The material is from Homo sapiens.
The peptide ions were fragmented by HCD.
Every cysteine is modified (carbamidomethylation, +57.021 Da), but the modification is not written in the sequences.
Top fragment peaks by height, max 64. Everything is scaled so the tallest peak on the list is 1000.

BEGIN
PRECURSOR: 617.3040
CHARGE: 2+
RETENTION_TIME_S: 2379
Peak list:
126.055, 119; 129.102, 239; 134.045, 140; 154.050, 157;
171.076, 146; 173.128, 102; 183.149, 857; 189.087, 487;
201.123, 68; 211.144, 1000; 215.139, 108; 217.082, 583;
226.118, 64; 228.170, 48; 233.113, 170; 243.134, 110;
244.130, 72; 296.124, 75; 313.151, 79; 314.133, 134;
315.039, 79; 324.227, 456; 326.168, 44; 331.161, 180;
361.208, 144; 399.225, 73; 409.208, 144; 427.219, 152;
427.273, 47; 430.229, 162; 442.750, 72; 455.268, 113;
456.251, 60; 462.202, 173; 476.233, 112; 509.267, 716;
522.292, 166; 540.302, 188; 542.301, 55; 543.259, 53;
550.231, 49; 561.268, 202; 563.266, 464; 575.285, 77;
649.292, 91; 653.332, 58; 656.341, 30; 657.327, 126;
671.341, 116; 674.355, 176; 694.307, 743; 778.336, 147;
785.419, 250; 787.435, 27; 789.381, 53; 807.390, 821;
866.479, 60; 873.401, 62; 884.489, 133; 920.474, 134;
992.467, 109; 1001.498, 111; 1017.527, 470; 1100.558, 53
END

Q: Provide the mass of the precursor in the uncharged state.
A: 1232.593 Da; that is (m/z − 1.00728) times 2.

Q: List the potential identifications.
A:
- SEPLLMSDKVD (confidence 0.99)

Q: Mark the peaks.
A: y1 at 134.045 | internal-PL-CO at 183.149 | a2 at 189.087 | internal-PL at 211.144 | b2 at 217.082 | internal-KV at 228.170 | y2 at 233.113 | internal-DK at 244.130 | b3-H2O at 296.124 | internal-SDK-H2O at 313.151 | b3 at 314.133 | internal-PLL at 324.227 | internal-SDK at 331.161 | y3 at 361.208 | a4 at 399.225 | b4-H2O at 409.208 | b4 at 427.219 | internal-SDKV at 430.229 | internal-PLLM at 455.268 | internal-MSDK at 462.202 | y4 at 476.233 | y9++ at 509.267 | b5-H2O at 522.292 | b5 at 540.302 | internal-PLLMS at 542.301 | y5 at 563.266 | b6-H2O at 653.332 | internal-PLLMSD at 657.327 | b6 at 671.341 | y6 at 694.307 | y7-H2O at 789.381 | y7 at 807.390 | b8 at 873.401 | y8 at 920.474 | b9 at 1001.498 | y9 at 1017.527 | b10 at 1100.558

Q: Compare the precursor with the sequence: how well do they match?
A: The expected m/z is 617.3052, making the error -1.9 ppm.